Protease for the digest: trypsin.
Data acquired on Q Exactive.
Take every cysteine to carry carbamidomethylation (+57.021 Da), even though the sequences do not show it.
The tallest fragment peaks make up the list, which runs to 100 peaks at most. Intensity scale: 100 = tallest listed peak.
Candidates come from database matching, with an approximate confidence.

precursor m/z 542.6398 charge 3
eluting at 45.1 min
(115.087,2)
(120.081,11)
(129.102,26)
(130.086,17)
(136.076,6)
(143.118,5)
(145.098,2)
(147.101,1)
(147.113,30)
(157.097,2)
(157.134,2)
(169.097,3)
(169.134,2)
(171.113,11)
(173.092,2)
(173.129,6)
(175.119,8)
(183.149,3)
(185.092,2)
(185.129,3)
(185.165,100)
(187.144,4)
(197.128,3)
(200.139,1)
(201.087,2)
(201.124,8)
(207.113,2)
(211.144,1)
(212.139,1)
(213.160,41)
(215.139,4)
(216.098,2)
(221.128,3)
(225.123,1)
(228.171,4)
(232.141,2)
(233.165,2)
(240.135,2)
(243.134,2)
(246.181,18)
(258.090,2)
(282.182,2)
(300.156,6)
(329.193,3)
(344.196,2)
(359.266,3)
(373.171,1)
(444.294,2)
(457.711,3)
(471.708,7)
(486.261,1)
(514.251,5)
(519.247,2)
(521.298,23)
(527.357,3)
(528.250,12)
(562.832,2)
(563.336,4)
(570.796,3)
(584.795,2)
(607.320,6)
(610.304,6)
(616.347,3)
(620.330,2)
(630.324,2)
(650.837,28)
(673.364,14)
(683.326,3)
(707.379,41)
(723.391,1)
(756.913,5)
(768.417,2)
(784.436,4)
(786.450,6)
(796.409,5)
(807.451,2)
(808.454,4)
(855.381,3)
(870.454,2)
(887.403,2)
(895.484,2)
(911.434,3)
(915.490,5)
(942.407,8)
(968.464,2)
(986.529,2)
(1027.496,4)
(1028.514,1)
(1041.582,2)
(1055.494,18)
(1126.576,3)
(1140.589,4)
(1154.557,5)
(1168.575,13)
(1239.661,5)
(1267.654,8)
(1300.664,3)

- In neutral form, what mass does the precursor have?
  Multiplying (m/z − 1.00728) by 3 gives a neutral mass of 1624.898 Da.

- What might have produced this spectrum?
  LVISGDTRPCPALVK [99%]

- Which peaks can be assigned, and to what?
  129.102 y1-18; 130.086 y1-17; 147.113 y1; 157.134 internal-AL-28; 169.097 internal-PA; 173.129 internal-IS-28; 185.129 internal-AL; 185.165 a2; 201.124 internal-IS; 213.160 b2; 228.171 y2-18; 246.181 y2; 258.090 internal-PC; 282.182 internal-PAL; 344.196 y6^2+; 359.266 y3; 373.171 internal-ISGD; 521.298 y9^2+; 527.357 y5; 607.320 y11^2+; 650.837 y12^2+; 707.379 y13^2+; 756.913 y14^2+; 784.436 y7; 1041.582 y9; 1267.654 b12; 1300.664 y12

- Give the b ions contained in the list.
  b2 and b12.

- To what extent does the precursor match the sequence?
  The mass error is +0.3 ppm, as the calculated m/z is 542.6396.

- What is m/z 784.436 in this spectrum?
  For m/z 784.436, the assignment is y7: the last 7 residues (PCPALVK), charge 1+.

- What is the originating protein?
  Ribonuclease Z (rnz, Q1DEJ2), residues 205 to 219.